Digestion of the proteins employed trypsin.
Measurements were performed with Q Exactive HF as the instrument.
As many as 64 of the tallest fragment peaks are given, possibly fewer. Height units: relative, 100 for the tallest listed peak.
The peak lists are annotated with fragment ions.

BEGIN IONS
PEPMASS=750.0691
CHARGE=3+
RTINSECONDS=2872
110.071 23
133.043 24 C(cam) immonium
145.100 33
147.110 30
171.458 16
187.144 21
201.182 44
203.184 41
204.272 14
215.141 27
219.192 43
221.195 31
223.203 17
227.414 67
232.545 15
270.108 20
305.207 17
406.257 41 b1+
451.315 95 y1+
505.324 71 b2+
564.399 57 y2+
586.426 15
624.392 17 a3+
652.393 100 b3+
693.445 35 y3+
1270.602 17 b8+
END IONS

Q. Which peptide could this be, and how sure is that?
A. [+304.2054]-TVFVC[+57.0215]DEDATLELK[+304.2054] [0.99]

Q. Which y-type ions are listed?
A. y1, y2 and y3.